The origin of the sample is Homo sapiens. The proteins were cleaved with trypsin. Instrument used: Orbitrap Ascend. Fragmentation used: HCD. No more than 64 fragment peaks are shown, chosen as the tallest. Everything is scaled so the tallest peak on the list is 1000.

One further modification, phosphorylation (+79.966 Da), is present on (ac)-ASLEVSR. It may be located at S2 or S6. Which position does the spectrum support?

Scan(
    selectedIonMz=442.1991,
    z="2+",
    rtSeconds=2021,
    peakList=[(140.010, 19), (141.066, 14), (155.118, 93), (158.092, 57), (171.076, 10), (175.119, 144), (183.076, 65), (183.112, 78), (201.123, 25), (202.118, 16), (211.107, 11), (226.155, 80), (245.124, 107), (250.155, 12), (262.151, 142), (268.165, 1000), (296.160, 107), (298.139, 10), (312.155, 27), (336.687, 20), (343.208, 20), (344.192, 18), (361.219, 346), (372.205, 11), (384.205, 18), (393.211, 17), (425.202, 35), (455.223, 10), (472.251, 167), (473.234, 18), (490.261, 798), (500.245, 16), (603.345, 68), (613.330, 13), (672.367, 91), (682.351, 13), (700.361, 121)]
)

The site is S2, that is, (ac)-AS(ph)LEVSR. y2 at 262.151, y3 at 361.219 and y4 at 490.261 can be matched with the modification on S2, but not with it on S6.

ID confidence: very high, 99%
Ion assignments:
* 175.119 = y1
* 262.151 = y2
* 361.219 = y3
* 490.261 = y4
* 603.345 = y5
* 158.092 = y1-NH3
* 245.124 = y2-NH3
* 343.208 = y3-H2O
* 344.192 = y3-NH3
* 472.251 = y4-H2O
* 473.234 = y4-NH3
* 672.367 = y6-H3PO4
* 336.687 = y6-H3PO4++
* 183.076 = b2-H3PO4
* 296.160 = b3-H3PO4
* 425.202 = b4-H3PO4
* 393.211 = precursor-H3PO4++